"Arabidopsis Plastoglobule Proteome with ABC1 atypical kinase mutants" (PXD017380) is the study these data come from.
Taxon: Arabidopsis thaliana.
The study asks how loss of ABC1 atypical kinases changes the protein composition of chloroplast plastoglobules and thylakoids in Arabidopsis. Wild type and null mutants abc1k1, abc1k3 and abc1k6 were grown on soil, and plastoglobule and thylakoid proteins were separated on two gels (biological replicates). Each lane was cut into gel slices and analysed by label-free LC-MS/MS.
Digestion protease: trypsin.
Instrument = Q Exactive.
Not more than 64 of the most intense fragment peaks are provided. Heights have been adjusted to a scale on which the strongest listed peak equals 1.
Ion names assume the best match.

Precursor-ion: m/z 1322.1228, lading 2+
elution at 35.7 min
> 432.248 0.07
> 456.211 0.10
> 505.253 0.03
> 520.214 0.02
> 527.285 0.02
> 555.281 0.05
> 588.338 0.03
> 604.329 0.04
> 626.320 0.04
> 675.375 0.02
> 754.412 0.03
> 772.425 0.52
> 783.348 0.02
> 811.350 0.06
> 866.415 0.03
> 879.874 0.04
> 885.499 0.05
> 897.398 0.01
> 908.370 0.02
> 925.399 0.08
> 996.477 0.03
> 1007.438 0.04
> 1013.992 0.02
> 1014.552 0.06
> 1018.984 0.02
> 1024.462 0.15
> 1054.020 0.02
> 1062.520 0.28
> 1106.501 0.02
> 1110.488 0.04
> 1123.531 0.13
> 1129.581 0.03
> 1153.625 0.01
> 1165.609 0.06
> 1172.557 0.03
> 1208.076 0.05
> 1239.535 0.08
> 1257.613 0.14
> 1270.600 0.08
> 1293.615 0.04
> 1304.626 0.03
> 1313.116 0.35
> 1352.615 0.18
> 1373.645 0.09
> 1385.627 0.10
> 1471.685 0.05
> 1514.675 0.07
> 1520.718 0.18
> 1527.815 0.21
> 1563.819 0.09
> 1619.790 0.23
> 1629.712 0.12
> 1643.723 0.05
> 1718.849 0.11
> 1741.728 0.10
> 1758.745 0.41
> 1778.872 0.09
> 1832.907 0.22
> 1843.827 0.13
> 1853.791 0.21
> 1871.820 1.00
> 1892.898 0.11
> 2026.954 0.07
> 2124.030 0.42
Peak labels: 432.248 = y4 | 588.338 = y6 | 675.375 = y7 | 772.425 = y8 | 885.499 = y9 | 1014.552 = y10 | 1129.581 = y11 | 1373.645 = y13 | 1520.718 = y14 | 1619.790 = y15 | 1718.849 = y16 | 1832.907 = y17 | 2026.954 = y18 | 1013.992 = y18^2+ | 2124.030 = y19 | 1062.520 = y19^2+ | 1172.557 = y21^2+ | 1208.076 = y22^2+ | 520.214 = b5 | 811.350 = b7 | 925.399 = b8 | 1024.462 = b9 | 1123.531 = b10 | 1270.600 = b11 | 1385.627 = b12 | 1514.675 = b13 | 1629.712 = b14 | 1758.745 = b15 | 879.874 = b15^2+ | 1871.820 = b16 | 1106.501 = b20^2+ | 754.412 = y8-18 | 1054.020 = y19-17^2+ | 908.370 = b8-17 | 1007.438 = b9-17 | 1741.728 = b15-17 | 1853.791 = b16-18 | 897.398 = a8 | 1843.827 = a16 | 1313.116 = p-18^2+ | 456.211 = PSGVD internal | 505.253 = PH[Carbamidomethyl]NV internal | 555.281 = PSGVDV internal
Top hit: NNAGYPH[Carbamidomethyl]NVVFDEDEIPSGVDVAK
Conf.: probable
PTMs: carbamidomethylation on H7 | Elemental formula: C115H171N31O41 | Explained intensity: 81% | Organism: Arabidopsis thaliana | Measured neutral mass: 2642.231 Da | Stretches of unproven order: G4-Y5, G19-V20, D21-K24